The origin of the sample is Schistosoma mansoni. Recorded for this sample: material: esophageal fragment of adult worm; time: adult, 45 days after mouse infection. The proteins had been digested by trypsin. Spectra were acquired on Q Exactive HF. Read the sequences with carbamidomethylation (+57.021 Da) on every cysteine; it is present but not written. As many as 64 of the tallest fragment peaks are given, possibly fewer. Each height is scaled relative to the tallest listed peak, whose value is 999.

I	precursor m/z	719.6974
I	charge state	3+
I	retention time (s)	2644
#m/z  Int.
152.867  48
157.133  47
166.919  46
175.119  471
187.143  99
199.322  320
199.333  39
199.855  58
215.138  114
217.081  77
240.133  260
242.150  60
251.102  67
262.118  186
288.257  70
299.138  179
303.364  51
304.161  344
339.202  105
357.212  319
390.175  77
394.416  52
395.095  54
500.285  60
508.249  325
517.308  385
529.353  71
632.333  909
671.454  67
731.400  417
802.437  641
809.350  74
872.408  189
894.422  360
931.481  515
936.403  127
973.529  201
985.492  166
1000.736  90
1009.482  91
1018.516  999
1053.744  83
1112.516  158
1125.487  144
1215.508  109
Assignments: y1 175.119, SE internal 217.081, b2-H2O 240.133, QL internal 242.150, b3-H2O 339.202, b3 357.212, y4-NH3 500.285, y4 517.308, y5 632.333, y6 731.400, y7 802.437, b9-H2O 894.422, y8 931.481, y9 1018.516
Candidate: EKVPSAENGNLSEAVDTQLR
Confidence in the match: fairly high
Modified residues: none
Theoretical neutral mass: 2156.0709 Da
Precursor error: -0.3 ppm
From protein: Asparagine--tRNA ligase, cytoplasmic (G4LWW1)
Protein's organism: Schistosoma mansoni
Measured neutral mass: 2156.070 Da
Stretches of unproven order: E1-V3, P4-L11, T17-L19